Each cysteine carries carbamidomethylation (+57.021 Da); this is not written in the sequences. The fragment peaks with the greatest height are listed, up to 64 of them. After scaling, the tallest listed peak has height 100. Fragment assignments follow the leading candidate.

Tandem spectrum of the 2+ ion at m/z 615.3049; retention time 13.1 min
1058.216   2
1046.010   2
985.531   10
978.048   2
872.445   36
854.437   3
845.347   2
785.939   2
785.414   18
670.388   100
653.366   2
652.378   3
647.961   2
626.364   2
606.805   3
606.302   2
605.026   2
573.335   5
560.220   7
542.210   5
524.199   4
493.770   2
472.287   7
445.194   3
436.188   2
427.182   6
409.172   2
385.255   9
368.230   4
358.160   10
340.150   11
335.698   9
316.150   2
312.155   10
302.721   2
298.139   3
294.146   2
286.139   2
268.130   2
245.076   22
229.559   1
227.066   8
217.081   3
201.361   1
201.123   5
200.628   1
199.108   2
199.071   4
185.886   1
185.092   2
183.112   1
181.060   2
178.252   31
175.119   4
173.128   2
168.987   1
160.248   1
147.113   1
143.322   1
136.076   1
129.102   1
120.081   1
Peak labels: {"175.119": "y(1) +R", "385.255": "y(3) +PL", "472.287": "y(4) +S", "573.335": "y(5) +T", "670.388": "y(6) +P", "335.698": "y(6)^2", "785.414": "y(7) +D", "872.445": "y(8) +S", "985.531": "y(9) +I", "245.076": "b(2) +EN(deam)", "358.160": "b(3) +I", "445.194": "b(4) +S", "560.220": "b(5) +D", "845.347": "b(8) +PTS", "368.230": "y(3)-NH3", "652.378": "y(6)-H2O", "653.366": "y(6)-NH3", "854.437": "y(8)-H2O", "227.066": "b(2)-H2O", "340.150": "b(3)-H2O", "427.182": "b(4)-H2O", "542.210": "b(5)-H2O", "217.081": "a(2)", "606.302": "prec-H2O^2", "173.128": "int(IS-CO)", "183.112": "int(IS-H2O)", "185.092": "int(SP)", "199.108": "int(PT)", "201.123": "int(IS)", "268.130": "int(PTS-H2O)", "286.139": "int(PTS)", "298.139": "int(N(deam)IS-H2O)", "316.150": "int(N(deam)IS)", "606.805": "prec-H2O^2 iso1"}
Leading candidate: EN(deam)ISDPTSPLR
Estimated probability: 0.98
Mods: deamidation on N2
Elemental formula: C51H84N14O21
Matched intensity: 79%
Backbone bonds with an ion: 8 of 10
Protein: Immunoglobulin J chain (JCHAIN, P01591)
Location: 70-80
Taxon: Homo sapiens
Order not shown by the fragments: E1-N2, P9-L10

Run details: Derived from Homo sapiens. Peptides were generated by digestion with trypsin. For these measurements the instrument was Orbitrap Fusion Lumos and fragmentation was done by HCD.